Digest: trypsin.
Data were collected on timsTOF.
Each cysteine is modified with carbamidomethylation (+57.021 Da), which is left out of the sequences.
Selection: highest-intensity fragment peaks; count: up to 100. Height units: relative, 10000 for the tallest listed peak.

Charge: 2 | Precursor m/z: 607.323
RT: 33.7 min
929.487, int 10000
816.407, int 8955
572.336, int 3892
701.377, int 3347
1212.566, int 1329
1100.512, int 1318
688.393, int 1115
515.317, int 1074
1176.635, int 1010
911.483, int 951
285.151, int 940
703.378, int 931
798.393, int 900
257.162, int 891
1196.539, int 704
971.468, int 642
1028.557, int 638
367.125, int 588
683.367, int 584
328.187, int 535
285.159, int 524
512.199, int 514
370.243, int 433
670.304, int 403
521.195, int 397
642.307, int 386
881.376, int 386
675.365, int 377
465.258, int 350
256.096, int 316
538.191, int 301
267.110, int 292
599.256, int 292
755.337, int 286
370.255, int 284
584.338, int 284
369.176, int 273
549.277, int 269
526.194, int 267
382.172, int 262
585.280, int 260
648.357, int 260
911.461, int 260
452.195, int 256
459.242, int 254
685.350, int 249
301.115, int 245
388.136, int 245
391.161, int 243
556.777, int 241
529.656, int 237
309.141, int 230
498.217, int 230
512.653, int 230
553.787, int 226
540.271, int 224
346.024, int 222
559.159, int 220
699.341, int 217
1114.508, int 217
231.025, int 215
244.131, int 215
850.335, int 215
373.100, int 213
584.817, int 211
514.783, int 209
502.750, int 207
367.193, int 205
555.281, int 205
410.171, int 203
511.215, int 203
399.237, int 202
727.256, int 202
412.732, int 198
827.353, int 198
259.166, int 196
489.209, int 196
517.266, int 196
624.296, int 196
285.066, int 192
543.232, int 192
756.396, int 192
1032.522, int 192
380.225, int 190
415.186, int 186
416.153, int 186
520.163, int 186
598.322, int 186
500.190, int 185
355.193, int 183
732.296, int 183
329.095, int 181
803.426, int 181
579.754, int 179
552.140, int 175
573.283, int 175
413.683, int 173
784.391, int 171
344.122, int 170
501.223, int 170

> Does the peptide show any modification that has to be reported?
No.

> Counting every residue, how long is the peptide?
13 amino acid residues.

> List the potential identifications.
GGAVIDEGPTGIK (99%)

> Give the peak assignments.
257.162 = a4, 285.159 = b4, 328.187 = internal-VID, 380.225 = b5-H2O, 465.258 = y9^2, 514.783 = y10^2, 515.317 = y5, 572.336 = y6, 598.322 = parent-H2O^2, 624.296 = b7-H2O, 642.307 = b7, 683.367 = y7-H2O, 699.341 = b8, 701.377 = y7, 798.393 = y8-H2O, 816.407 = y8, 911.483 = y9-H2O, 929.487 = y9, 1028.557 = y10

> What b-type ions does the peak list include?
b4, b7 and b8.

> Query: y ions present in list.
y5, y6, y7, y8, y9 and y10.

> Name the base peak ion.
Ion y9 is the peak at m/z 929.487: the last 9 residues (IDEGPTGIK), charge 1+.

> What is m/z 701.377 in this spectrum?
The ion observed at m/z 701.377 is y7. It represents the last 7 residues (EGPTGIK), charge 1+.